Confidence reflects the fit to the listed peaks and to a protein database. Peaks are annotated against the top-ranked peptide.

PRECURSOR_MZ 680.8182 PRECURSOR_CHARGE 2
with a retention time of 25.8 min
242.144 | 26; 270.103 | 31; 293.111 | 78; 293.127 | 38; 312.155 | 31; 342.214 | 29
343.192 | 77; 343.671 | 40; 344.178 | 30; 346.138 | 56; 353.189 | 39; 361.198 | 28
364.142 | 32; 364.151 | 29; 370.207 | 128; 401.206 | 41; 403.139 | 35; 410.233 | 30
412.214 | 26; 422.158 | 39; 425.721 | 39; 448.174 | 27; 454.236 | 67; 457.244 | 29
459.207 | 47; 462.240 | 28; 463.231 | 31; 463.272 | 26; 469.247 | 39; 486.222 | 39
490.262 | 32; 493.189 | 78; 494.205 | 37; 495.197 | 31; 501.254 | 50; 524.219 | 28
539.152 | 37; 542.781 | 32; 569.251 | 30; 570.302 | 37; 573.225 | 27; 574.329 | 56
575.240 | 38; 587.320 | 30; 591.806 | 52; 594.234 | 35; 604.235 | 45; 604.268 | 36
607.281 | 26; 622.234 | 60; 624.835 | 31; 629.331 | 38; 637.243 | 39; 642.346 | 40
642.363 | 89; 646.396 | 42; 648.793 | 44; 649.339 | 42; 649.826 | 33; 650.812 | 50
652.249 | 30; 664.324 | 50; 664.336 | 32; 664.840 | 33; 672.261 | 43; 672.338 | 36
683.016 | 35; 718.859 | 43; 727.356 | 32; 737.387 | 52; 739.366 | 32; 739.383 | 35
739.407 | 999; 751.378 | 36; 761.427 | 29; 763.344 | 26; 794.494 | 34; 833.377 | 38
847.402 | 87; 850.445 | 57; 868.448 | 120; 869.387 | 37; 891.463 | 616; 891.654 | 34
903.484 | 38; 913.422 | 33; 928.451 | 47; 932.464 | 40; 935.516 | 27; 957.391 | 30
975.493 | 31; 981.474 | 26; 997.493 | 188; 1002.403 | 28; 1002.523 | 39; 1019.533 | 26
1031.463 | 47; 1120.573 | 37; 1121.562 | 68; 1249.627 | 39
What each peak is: 642.36 (y5), 739.41 (y6 +P), 370.21 (y6^2), 868.45 (y7 +E), 997.49 (y8 +E), 364.15 (b3 +EAY), 493.19 (b4 +E), 622.23 (b5 +E), 361.20 (y6-18^2), 850.45 (y7-18), 425.72 (y7-18^2), 346.14 (b3-18), 422.16 (int(YEE))
Proposed peptide: EAYEEPPEQLR
Estimated probability: 0.90
PTMs: none; Theoretical neutral mass: 1359.6307 Da; Cleavages seen: 4 of 10; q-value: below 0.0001; Organism: Homo sapiens; Precursor neutral mass: 1359.622 Da; Residues the ladder does not order: E1-Y3, P7-R11
Probably co-isolated: IQTQPGYANTLR/2 at m/z 681.36, with 574.33 (y5), 737.39 (y6), 891.46 (y8), 1120.57 (y10)

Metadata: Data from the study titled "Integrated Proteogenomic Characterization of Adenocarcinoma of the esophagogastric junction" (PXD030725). Sample: Homo sapiens. Proteomic and phosphoproteomic profiling of esophagogastric junction adenocarcinoma tumors and paired normal adjacent tissues from patients. The design supports tumor versus normal adjacent tissue comparisons and comparison of proteomic subtypes among tumors. Enzyme: trypsin. Mass spectrometer: autoflex.